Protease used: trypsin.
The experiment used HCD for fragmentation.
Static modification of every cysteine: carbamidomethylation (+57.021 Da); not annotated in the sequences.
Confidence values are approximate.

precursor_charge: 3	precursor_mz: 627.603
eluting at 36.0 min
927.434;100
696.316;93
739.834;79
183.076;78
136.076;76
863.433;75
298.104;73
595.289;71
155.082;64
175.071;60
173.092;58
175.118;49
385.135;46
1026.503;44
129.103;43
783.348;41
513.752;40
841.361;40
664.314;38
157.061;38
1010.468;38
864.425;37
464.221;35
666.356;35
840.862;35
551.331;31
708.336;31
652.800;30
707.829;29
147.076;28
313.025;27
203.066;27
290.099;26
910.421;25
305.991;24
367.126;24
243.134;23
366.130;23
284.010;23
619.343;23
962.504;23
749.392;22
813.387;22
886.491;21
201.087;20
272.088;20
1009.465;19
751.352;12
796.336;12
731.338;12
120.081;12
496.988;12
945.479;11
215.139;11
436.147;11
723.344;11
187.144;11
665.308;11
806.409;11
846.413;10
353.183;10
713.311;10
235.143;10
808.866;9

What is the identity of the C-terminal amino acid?
R, that is, arginine.

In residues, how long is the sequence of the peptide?
Its length is 16 residues.

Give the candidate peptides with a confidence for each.
EADSSSDYVNM[Oxidation]DFTKR (very strong)

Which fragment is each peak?
m/z 175.118: y1
m/z 551.331: y4
m/z 666.356: y5
m/z 813.387: y6
m/z 927.434: y7
m/z 464.221: y7(2+)
m/z 1026.503: y8
m/z 513.752: y8(2+)
m/z 595.289: y9(2+)
m/z 652.800: y10(2+)
m/z 696.316: y11(2+)
m/z 739.834: y12(2+)
m/z 783.348: y13(2+)
m/z 840.862: y14(2+)
m/z 201.087: b2
m/z 749.392: y6-CH4SO
m/z 863.433: y7-CH4SO
m/z 962.504: y8-CH4SO
m/z 664.314: y11-CH4SO(2+)
m/z 707.829: y12-CH4SO(2+)
m/z 751.352: y13-CH4SO(2+)
m/z 808.866: y14-CH4SO(2+)
m/z 183.076: b2-H2O
m/z 298.104: b3-H2O
m/z 385.135: b4-H2O
m/z 173.092: a2
m/z 147.076: int(SS-CO)
m/z 157.061: int(SS-H2O)
m/z 175.071: int(SS)
m/z 203.066: int(DS)
m/z 272.088: int(DSS-H2O)
m/z 290.099: int(DSS)
m/z 366.130: int(SDY)
m/z 120.081: Imm-F
m/z 136.076: Imm-Y
m/z 708.336: y12-CH4SO(2+) isotope
m/z 841.361: y14(2+) isotope

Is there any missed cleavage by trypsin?
1 left uncut: after K15.

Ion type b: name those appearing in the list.
b2.

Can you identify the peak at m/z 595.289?
The ion y9(2+) accounts for m/z 595.289: the last 9 residues (YVNMDFTKR), charge 2+.

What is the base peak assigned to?
The signal at m/z 927.434 is annotated y7: the last 7 residues (NMDFTKR), charge 1+.